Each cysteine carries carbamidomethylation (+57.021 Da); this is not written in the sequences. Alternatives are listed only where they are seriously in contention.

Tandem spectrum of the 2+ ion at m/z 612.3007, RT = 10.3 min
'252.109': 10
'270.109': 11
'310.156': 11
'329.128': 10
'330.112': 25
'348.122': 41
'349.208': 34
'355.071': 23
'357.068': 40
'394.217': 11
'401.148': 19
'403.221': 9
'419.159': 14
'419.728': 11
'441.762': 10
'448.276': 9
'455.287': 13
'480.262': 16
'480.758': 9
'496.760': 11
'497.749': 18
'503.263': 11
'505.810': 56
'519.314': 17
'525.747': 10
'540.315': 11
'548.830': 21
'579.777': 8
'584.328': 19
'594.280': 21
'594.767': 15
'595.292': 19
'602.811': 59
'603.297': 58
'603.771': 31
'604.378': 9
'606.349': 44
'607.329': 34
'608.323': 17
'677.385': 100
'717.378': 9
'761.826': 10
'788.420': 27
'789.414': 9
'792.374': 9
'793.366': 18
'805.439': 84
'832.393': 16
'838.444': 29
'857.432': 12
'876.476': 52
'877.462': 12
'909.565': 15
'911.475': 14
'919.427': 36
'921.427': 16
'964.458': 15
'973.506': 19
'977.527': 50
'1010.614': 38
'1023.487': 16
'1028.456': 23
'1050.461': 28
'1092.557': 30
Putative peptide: MDTAQASAVTTK
Match confidence: 99%
Modified residues: none | Formula: C49H86N14O20S | Theoretical neutral mass: 1222.5864 Da | Error: +0.4 ppm | Explained intensity: 43% | Backbone bonds with an ion: 9 of 11 | Source protein: succinate dehydrogenase (sdhB, A0A7Y4ID68) | Location: 1-12 | Stretches of unproven order: T10-K12
Assignments:
330.112 b3-H2O
348.122 b3
349.208 y3
394.217 y8-H2O^2
401.148 b4-H2O
403.221 y8^2
419.159 b4
448.276 y4
480.262 y10-H2O^2
480.758 y10-NH3^2
519.314 y5
603.297 precursor-H2O^2
606.349 y6
677.385 y7
788.420 y8-NH3
805.439 y8
876.476 y9
977.527 y10
1092.557 y11

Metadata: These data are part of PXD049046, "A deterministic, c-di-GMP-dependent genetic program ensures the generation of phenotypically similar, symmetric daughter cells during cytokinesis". The sample analysed here came from Myxococcus xanthus. Conditions of this sample: material: cells; treatment: biotin 100 µM and cephalexin 35 µg/ml; time: 4 h; medium: 1% CTT liquid medium; extract: streptavidin enrichment of biotinylated proteins, on-bead tryptic digest. Protease used: trypsin. For these measurements the instrument was Orbitrap Exploris 480 and fragmentation was done by HCD.